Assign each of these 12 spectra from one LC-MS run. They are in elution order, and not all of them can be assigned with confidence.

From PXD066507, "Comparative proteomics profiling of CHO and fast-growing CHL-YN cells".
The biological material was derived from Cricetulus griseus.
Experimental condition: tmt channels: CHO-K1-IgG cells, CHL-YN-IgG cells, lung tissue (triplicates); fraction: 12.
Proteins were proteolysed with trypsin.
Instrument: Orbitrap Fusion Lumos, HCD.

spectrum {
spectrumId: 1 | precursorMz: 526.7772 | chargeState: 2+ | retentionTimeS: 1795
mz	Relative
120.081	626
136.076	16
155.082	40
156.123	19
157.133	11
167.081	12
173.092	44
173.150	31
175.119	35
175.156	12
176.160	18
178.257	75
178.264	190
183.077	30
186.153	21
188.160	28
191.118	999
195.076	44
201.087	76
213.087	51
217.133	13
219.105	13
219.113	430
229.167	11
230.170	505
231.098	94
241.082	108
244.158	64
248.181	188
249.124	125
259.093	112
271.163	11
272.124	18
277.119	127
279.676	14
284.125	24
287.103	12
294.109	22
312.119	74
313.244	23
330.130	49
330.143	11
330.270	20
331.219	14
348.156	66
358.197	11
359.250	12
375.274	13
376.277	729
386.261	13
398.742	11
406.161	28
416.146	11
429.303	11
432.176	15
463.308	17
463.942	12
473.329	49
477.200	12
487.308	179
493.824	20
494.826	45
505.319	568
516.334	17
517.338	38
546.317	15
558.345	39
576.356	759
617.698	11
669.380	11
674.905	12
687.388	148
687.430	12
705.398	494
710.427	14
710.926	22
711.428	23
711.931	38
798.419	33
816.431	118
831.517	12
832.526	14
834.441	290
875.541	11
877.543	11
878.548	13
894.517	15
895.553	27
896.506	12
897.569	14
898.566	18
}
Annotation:
376.277	y1
505.319	y2
576.356	y3
705.398	y4
834.441	y5
219.113	b2
348.156	b3
477.200	b4
359.250	y1-NH3
487.308	y2-H2O
558.345	y3-H2O
687.388	y4-H2O
816.431	y5-H2O
330.143	b3-H2O
191.118	a2
173.092	int(EA-CO)
183.077	int(EA-H2O)
201.087	int(EA)
231.098	int(EE-CO)
241.082	int(EE-H2O)
249.124	int(FE-CO)
259.093	int(EE)
277.119	int(FE)
312.119	int(EEA-H2O)
330.130	int(EEA)
406.161	int(FEE)
120.081	F immonium
230.170	intact tag
Leading candidate: AFEEAEK[+229.1629], 0.95
Chemical formula: C44[13C]4H74N9[15N]O16
Monoisotopic mass: 1051.5389 Da
Precursor mass error: +0.9 ppm
Bond coverage: 5 of 6

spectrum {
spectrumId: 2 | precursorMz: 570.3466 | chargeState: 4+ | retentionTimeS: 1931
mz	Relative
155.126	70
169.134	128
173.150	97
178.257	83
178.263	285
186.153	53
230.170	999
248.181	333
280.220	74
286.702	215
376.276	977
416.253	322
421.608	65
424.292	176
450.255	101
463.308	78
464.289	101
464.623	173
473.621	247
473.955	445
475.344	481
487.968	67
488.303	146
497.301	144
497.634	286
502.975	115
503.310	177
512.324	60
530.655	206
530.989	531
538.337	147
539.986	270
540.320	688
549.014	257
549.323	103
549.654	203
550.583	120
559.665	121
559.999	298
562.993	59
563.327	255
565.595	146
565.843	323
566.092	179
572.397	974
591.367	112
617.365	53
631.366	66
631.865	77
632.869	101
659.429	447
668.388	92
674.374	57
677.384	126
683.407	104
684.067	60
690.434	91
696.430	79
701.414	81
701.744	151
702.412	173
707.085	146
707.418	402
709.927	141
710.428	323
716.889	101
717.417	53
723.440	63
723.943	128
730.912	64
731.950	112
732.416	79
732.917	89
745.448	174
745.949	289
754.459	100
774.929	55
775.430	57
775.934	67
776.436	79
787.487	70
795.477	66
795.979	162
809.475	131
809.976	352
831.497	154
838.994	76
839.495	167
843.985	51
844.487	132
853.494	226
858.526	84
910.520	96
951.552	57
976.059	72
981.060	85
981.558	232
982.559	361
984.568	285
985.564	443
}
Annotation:
376.276	y1
475.344	y2
572.397	y3
286.702	y3 2+
659.429	y4
787.487	y5
858.526	y6
723.440	y9 2+
831.497	b3
416.253	b3 2+
709.927	b6 2+
473.621	b6 3+
745.448	b7 2+
497.301	b7 3+
809.475	b8 2+
539.986	b8 3+
701.414	b6-NH3 2+
843.985	b9-H2O 2+
565.595	precursor-NH3 4+
230.170	intact tag
473.955	b6 3+ M+1
497.634	b7 3+ M+1
540.320	b8 3+ M+1
565.843	precursor-NH3 4+ M+1
566.092	precursor-NH3 4+ M+2
710.428	b6 2+ M+1
723.943	y9 2+ M+1
745.949	b7 2+ M+1
809.976	b8 2+ M+1
844.487	b9-H2O 2+ M+1
Leading candidate: [+229.1629]-K[+229.1629]EDK[+229.1629]TEAQSPVK[+229.1629] at M+2, 0.99
Chemical formula: C89[13C]16H178N20[15N]4O30
Monoisotopic mass: 2275.3559 Da
Bond coverage: 7 of 11

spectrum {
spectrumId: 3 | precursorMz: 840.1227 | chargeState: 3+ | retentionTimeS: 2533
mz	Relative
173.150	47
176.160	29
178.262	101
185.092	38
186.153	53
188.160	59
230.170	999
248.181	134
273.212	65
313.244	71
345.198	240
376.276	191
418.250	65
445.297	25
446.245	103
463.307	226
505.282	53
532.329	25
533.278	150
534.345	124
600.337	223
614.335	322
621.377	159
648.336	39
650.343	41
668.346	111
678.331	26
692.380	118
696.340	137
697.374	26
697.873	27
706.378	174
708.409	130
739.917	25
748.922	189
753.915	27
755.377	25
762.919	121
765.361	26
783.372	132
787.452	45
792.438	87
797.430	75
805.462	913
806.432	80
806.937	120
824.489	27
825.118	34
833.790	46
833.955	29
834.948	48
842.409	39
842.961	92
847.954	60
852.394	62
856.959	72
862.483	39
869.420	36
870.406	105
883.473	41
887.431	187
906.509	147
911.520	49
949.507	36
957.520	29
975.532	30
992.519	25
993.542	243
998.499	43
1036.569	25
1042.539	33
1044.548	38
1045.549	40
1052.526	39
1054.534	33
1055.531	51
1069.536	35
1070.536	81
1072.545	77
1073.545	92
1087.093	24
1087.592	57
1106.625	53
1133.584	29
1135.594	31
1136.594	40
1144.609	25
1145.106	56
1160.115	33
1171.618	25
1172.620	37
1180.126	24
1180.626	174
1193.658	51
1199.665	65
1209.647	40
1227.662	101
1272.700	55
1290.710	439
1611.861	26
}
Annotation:
376.276	y1
463.307	y2
534.345	y3
621.377	y4
708.409	y5
805.462	y6
906.509	y7
993.542	y8
1106.625	y9
1193.658	y10
1290.710	y11
824.489	y12 2+
911.520	y14 2+
1036.569	y16 2+
1087.093	y17 2+
345.198	b1
446.245	b2
533.278	b3
696.340	b4
783.372	b5
870.406	b6
1227.662	b7
614.335	b7 2+
706.378	b9 2+
762.919	b10 2+
1611.861	b11
806.432	b11 2+
856.959	b12 2+
992.519	b15 2+
445.297	y2-H2O
787.452	y6-H2O
975.532	y8-H2O
1272.700	y11-H2O
678.331	b4-H2O
765.361	b5-H2O
852.394	b6-H2O
1209.647	b7-H2O
697.374	b9-H2O 2+
753.915	b10-H2O 2+
797.430	b11-H2O 2+
847.954	b12-H2O 2+
418.250	a2
505.282	a3
668.346	a4
755.377	a5
842.409	a6
1199.665	a7
833.790	precursor-H2O 3+
185.092	int(PS)
532.329	int(SSK[+229.1629])
230.170	intact tag
697.873	b9-H2O 2+ M+1
806.937	b11 2+ M+1
1087.592	y17 2+ M+1
Leading candidate: [+229.1629]-DTSYSSK[+229.1629]PSLSTPSSASK[+229.1629] at M+1, 0.90
Chemical formula: C100[13C]12H184N23[15N]3O38
Monoisotopic mass: 2516.3578 Da
Bond coverage: 17 of 17

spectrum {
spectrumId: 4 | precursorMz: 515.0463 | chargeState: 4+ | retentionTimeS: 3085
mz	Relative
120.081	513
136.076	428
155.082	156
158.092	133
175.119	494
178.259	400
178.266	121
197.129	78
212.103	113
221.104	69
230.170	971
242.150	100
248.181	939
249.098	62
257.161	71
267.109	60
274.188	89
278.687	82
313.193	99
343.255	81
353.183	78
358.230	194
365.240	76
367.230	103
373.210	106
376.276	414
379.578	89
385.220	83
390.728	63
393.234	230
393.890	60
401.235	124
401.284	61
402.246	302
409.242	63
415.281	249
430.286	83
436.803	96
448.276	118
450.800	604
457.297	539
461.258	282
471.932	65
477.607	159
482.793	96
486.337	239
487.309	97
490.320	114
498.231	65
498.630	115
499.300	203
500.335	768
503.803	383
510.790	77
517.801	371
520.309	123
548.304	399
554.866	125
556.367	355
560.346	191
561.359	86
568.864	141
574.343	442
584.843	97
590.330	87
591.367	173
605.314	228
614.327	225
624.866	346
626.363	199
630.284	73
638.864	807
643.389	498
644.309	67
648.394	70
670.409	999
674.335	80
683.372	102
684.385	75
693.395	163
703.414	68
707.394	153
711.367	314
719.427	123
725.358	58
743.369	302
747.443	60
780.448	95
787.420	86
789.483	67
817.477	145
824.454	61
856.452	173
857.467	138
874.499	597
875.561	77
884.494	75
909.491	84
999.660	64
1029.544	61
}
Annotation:
175.119	y1
857.467	y12 2+
343.255	b1
415.281	b3 2+
450.800	b4 2+
999.660	b5
500.335	b5 2+
568.864	b6 2+
379.578	b6 3+
747.443	b9 2+
498.630	b9 3+
158.092	y1-NH3
499.300	y4-CH4SO
614.327	y5-CH4SO
743.369	y6-CH4SO
856.452	y7-CH4SO
560.346	b6-NH3 2+
230.170	intact tag
Leading candidate: [+229.1629]-LK[+229.1629]EAVHLEDLQM[+15.9949]R at M+1, 0.95
Chemical formula: C84[13C]8H156N22[15N]2O26S
Monoisotopic mass: 2055.1552 Da
Bond coverage: 7 of 12

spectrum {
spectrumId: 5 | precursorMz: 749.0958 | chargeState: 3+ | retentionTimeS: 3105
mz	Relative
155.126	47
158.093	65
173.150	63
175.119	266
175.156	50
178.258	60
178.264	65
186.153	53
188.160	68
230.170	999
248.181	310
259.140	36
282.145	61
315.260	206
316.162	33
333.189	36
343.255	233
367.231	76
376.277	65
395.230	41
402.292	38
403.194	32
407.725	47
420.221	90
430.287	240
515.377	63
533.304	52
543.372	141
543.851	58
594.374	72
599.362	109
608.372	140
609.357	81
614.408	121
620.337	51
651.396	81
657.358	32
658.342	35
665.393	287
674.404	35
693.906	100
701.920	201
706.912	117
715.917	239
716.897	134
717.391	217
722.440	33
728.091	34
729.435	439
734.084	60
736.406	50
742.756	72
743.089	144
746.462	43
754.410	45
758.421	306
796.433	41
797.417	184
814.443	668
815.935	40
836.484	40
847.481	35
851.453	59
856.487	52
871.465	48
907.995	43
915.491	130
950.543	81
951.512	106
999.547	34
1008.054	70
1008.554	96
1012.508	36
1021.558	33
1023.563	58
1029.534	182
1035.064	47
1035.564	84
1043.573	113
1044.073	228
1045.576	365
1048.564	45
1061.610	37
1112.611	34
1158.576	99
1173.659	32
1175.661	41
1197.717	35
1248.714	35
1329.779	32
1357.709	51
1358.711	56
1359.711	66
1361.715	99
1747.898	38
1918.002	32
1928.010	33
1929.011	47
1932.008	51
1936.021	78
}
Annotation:
175.119	y1
333.189	y3
420.221	y4
533.304	y5
620.337	y6
717.391	y7
814.443	y8
407.725	y8 2+
915.491	y9
1029.534	y10
1158.576	y11
758.421	y12 2+
815.935	y13 2+
851.453	y14 2+
907.995	y15 2+
951.512	y16 2+
343.255	b1
430.287	b2
543.372	b3
614.408	b4
729.435	b5
543.851	b6 2+
608.372	b7 2+
1329.779	b8
665.393	b8 2+
715.917	b9 2+
856.487	b12 2+
158.093	y1-NH3
259.140	y2-NH3
316.162	y3-NH3
403.194	y4-NH3
796.433	y8-H2O
797.417	y8-NH3
1012.508	y10-NH3
1197.717	b7-H2O
599.362	b7-H2O 2+
706.912	b9-H2O 2+
847.481	b12-H2O 2+
315.260	a1
402.292	a2
515.377	a3
742.756	precursor-H2O 3+
743.089	precursor-NH3 3+
282.145	int(PPS)
395.230	int(PPSL)
230.170	intact tag
Leading candidate: [+229.1629]-LSLADK[+229.1629]ENTPPSLSGTR at M+1, 0.99
Chemical formula: C91[13C]8H168N24[15N]2O32
Monoisotopic mass: 2243.2527 Da
Bond coverage: 15 of 16
Protein match: Ribonucleoside-diphosphate reductase subunit M2 (Rrm2, G3I2K8)

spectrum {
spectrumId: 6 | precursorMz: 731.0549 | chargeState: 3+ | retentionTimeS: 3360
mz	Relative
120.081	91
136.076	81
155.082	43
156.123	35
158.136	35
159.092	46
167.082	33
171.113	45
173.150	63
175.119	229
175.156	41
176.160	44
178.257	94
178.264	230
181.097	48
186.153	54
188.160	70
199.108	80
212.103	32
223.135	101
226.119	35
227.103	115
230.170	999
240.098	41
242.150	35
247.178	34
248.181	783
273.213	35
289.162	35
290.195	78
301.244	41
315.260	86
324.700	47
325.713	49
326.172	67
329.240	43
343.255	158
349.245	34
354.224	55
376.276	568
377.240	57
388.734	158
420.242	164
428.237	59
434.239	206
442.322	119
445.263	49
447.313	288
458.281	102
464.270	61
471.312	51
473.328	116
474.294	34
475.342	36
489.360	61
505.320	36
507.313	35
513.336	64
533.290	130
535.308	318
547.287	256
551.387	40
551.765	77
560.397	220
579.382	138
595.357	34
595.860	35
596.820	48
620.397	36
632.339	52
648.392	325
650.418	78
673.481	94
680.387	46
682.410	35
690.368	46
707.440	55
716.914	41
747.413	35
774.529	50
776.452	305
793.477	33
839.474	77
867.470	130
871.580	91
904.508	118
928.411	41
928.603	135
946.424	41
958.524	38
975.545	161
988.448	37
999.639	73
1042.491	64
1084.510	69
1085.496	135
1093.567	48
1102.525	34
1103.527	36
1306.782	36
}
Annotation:
175.119	y1
445.263	y3
223.135	y3 2+
1102.525	y9
551.765	y9 2+
377.240	b1
464.270	b2
535.308	b3
648.392	b4
776.452	b5
904.508	b6
975.545	b7
428.237	y3-NH3
988.448	y8-NH3
1084.510	y9-H2O
1085.496	y9-NH3
958.524	b7-NH3
349.245	a1
507.313	a3
620.397	a4
120.081	F immonium
230.170	intact tag
1103.527	y9 M+1
Leading candidate: [+229.1629]-FSALQQALPTENTDNRR at M+1, 0.99
Chemical formula: C90[13C]4H153N28[15N]O31
Monoisotopic mass: 2189.1392 Da
Bond coverage: 10 of 16

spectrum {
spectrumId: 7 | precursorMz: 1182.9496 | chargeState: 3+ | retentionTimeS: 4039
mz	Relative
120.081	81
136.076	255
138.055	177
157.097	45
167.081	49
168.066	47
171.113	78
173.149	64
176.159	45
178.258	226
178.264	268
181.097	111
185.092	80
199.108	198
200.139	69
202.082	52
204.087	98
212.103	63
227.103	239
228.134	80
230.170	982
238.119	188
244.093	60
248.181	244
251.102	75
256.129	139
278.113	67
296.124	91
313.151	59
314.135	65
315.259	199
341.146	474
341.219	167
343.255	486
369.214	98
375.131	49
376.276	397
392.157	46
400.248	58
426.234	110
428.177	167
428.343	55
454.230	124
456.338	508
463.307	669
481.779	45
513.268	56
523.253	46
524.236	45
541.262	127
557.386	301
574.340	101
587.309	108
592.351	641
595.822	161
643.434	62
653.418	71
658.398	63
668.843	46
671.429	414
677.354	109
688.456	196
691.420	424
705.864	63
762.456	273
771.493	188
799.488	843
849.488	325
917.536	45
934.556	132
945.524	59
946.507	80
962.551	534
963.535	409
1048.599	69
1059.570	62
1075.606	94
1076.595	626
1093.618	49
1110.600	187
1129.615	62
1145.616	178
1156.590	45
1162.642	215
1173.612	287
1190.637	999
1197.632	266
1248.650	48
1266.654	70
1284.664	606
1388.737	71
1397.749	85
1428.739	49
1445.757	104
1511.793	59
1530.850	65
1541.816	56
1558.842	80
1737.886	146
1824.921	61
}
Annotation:
376.276	y1
463.307	y2
592.351	y3
691.420	y4
762.456	y5
849.488	y6
963.535	y7
1110.600	y8
1197.632	y9
1284.664	y10
1397.749	y11
1511.793	y12
1737.886	y14
1824.921	y15
343.255	b1
456.338	b2
557.386	b3
671.429	b4
799.488	b5
962.551	b6
1076.595	b7
1190.637	b8
1388.737	b10
1445.757	b11
1558.842	b12
574.340	y3-H2O
946.507	y7-NH3
1266.654	y10-H2O
653.418	b4-H2O
945.524	b6-NH3
1059.570	b7-NH3
1173.612	b8-NH3
1428.739	b11-NH3
1541.816	b12-NH3
315.259	a1
428.343	a2
643.434	a4
771.493	a5
934.556	a6
1048.599	a7
1162.642	a8
1530.850	a12
157.097	int(SP-CO)
167.081	int(SP-H2O)
171.113	int(GL)
181.097	int(PT-H2O)
185.092	int(SP)
199.108	int(PT)
200.139	int(NI-CO)
202.082	int(NS)
212.103	int(NP)
227.103	int(PE)
228.134	int(NI)
238.119	int(PTG-H2O)
244.093	int(EN)
251.102	int(YS)
256.129	int(PTG)
278.113	int(YN)
296.124	int(SPE-H2O)
313.151	int(NPT)
314.135	int(SPE)
341.146	int(PEN)
369.214	int(PTGL)
392.157	int(YNN)
428.177	int(SPEN)
454.230	int(PENI)
541.262	int(PENIS)
120.081	F immonium
136.076	Y immonium
230.170	intact tag
Leading candidate: [+229.1629]-IITNQYNNPTGLYSPENISSFNSAVESK[+229.1629] at M+1, 0.99
Chemical formula: C151[13C]8H247N37[15N]2O52
Monoisotopic mass: 3544.8091 Da
Bond coverage: 25 of 27

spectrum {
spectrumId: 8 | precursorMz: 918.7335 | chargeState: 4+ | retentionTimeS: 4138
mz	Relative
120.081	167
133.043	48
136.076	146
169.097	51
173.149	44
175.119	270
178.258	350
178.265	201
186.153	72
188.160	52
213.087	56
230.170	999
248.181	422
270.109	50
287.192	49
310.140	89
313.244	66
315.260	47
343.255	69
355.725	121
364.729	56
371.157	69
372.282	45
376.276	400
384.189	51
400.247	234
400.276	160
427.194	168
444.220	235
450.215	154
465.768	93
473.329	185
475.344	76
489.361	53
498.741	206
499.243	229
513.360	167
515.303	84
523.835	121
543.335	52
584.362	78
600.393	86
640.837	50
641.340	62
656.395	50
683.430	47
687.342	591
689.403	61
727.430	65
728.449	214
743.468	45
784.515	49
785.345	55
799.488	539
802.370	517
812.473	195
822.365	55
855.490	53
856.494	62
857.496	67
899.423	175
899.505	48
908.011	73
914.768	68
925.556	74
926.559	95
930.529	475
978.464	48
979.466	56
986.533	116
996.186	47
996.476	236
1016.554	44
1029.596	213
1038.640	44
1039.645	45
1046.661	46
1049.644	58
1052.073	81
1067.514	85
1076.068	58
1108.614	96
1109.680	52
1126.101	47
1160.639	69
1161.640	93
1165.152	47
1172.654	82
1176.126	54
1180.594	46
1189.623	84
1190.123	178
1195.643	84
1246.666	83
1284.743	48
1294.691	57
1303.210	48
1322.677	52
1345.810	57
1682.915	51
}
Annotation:
175.119	y1
444.220	y4
687.342	y7
802.370	y8
899.423	y9
450.215	y9 2+
996.476	y10
498.741	y10 2+
1067.514	y11
1180.594	y12
287.192	b1
400.276	b2
513.360	b3
600.393	b4
728.449	b5
799.488	b6
930.529	b7
1029.596	b8
1160.639	b9
427.194	y4-NH3
785.345	y8-NH3
978.464	y10-H2O
372.282	a2
270.109	int(PN[+0.9840]G)
310.140	int(PPN[+0.9840])
584.362	int(PEK[+229.1629])
683.430	int(PEK[+229.1629]V)
812.473	int(PEK[+229.1629]VE)
925.556	int(PEK[+229.1629]VEI)
133.043	C(cam) immonium
230.170	intact tag
499.243	y10 2+ M+1
926.559	int(PEK[+229.1629]VEI) M+1
979.466	y10-H2O M+1
1161.640	b9 M+1
Leading candidate: [+229.1629]-GILSQAMVMC[+57.0215]ASSPEK[+229.1629]VEILAPPN[+0.9840]GSVPGDR at M+2, 0.90
Chemical formula: C152[13C]8H267N39[15N]2O50S3
Monoisotopic mass: 3668.8982 Da
Bond coverage: 17 of 30

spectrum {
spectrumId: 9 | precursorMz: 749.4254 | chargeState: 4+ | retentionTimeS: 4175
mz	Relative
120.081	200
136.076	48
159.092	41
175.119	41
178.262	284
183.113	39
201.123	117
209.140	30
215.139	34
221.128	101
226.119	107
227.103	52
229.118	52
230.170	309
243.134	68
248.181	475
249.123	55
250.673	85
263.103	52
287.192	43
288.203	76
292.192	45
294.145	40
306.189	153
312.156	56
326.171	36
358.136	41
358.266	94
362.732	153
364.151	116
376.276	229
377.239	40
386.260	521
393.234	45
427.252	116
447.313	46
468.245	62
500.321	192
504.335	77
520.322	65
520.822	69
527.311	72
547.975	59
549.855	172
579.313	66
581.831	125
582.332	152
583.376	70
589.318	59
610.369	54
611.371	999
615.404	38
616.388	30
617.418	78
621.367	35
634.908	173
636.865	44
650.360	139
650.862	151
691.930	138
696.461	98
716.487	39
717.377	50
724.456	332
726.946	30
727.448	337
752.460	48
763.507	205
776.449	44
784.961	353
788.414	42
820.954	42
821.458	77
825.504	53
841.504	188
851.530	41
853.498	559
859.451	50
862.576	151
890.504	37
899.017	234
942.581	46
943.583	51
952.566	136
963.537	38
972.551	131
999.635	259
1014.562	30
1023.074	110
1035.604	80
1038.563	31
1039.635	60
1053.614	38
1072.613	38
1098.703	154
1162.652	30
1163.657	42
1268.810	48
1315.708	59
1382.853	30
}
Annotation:
376.276	y1
504.335	y2
617.418	y3
716.487	y4
942.581	y6
1039.635	y7
520.322	y7 2+
1162.652	b6
581.831	b6 2+
650.360	b7 2+
820.954	b10 2+
358.266	y1-H2O
159.092	W immonium
230.170	intact tag
520.822	y7 2+ M+1
582.332	b6 2+ M+1
650.862	b7 2+ M+1
821.458	b10 2+ M+1
943.583	y6 M+1
1163.657	b6 M+1
Leading candidate: [+229.1629]-K[+229.1629]TMDIDHILDWQPPEVIQK[+229.1629] at M+1, 0.90
Chemical formula: C128[13C]12H224N29[15N]3O37S
Monoisotopic mass: 2992.6664 Da
Bond coverage: 9 of 18

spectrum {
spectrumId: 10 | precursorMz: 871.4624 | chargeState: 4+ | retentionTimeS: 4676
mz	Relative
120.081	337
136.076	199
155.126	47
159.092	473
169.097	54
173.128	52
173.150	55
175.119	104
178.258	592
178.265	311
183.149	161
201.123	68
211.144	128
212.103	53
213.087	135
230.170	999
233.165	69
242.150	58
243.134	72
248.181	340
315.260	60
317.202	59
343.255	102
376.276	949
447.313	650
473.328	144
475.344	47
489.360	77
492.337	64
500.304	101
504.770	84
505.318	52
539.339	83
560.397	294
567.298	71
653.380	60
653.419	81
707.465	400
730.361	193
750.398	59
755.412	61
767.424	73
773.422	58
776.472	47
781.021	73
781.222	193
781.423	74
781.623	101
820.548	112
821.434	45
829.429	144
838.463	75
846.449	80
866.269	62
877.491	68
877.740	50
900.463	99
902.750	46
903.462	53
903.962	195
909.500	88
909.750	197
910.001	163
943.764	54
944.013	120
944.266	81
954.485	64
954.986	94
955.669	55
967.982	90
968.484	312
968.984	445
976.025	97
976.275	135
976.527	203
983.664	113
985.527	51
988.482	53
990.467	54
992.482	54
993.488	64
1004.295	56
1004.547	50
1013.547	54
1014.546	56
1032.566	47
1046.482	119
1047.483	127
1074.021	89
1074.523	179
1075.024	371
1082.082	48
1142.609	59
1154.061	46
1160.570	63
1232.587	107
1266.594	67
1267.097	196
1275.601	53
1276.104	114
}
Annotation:
376.276	y1
447.313	y2
560.397	y3
707.465	y4
820.548	y5
317.202	b1
567.298	b3
730.361	b4
829.429	b5
1046.482	b7
903.462	b12 2+
967.982	b13 2+
1074.021	b15 2+
1266.594	b18-NH3 2+
120.081	F immonium
136.076	Y immonium
159.092	W immonium
230.170	intact tag
903.962	b12 2+ M+1
968.484	b13 2+ M+1
968.984	b13 2+ M+2
1047.483	b7 M+1
1074.523	b15 2+ M+1
1075.024	b15 2+ M+2
1267.097	b18-NH3 2+ M+1
Leading candidate: [+229.1629]-SYSYVC[+57.0215]GISSK[+229.1629]DEPDWESLIFLAK[+229.1629] at M+1, 0.99
Chemical formula: C151[13C]12H248N31[15N]3O47S
Monoisotopic mass: 3480.8095 Da
Bond coverage: 13 of 23

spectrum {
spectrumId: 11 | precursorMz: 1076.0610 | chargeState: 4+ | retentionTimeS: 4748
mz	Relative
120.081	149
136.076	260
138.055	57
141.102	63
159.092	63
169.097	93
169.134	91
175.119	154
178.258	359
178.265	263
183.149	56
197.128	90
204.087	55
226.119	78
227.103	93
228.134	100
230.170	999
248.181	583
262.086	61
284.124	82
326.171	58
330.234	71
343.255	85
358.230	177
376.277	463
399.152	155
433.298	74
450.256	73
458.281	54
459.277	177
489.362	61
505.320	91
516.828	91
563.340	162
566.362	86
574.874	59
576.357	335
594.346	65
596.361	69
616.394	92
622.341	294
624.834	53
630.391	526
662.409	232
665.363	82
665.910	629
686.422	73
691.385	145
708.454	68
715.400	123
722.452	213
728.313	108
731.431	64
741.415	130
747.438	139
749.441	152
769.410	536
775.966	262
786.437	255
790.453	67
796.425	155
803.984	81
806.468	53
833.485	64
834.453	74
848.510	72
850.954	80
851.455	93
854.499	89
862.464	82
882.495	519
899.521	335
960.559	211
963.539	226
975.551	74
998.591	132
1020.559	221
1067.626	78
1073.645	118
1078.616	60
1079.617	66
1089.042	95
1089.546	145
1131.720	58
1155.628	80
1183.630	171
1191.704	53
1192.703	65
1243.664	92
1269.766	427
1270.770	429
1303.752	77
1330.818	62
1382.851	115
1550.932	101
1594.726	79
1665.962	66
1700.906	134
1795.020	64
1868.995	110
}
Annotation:
175.119	y1
665.363	y5
1089.042	y16 2+
458.281	b2
715.400	b4
786.437	b5
899.521	b6
998.591	b7
120.081	F immonium
136.076	Y immonium
159.092	W immonium
230.170	intact tag
1089.546	y16 2+ M+1
Leading candidate: [+229.1629]-VEWAALVQAADTLNLAEVPK[+229.1629]EPTEGYEHDETFLR at M+1, 0.60; another sequence or form, 0.40

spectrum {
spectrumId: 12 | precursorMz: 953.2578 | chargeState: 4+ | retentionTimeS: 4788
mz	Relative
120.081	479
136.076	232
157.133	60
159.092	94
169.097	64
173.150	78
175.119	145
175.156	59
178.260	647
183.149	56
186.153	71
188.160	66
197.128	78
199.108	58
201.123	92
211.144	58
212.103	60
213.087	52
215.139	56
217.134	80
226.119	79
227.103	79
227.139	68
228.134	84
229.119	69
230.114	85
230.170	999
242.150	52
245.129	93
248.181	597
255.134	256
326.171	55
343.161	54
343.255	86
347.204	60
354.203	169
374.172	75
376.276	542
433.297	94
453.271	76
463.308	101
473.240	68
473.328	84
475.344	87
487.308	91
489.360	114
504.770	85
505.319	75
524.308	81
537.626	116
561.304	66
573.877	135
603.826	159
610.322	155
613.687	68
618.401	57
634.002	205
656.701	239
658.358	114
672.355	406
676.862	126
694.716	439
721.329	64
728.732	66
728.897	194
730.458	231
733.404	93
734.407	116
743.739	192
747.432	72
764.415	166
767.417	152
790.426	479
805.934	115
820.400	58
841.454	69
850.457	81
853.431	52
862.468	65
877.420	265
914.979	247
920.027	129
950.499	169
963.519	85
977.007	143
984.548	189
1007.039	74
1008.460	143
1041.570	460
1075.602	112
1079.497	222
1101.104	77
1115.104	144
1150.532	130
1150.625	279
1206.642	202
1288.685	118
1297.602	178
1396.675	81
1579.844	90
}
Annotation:
175.119	y1
347.204	y3
721.329	y6
820.400	y7
877.420	y8
1008.460	y9
1079.497	y10
1150.532	y11
1297.602	y12
1396.675	y13
573.877	b4 2+
730.458	b7 2+
487.308	b7 3+
920.027	b10 2+
613.687	b10 3+
984.548	b11 2+
656.701	b11 3+
1041.570	b12 2+
694.716	b12 3+
1115.104	b13 2+
743.739	b13 3+
1150.625	b14 2+
767.417	b14 3+
230.114	y4-NH3 2+
120.081	F immonium
136.076	Y immonium
230.170	intact tag
Leading candidate: [+229.1629]-K[+229.1629]SK[+229.1629]DVVDYSEENFAIVFAAMGVNMETAR at M+1, 0.99
Chemical formula: C160[13C]12H273N38[15N]3O51S2
Monoisotopic mass: 3807.9784 Da
Bond coverage: 17 of 27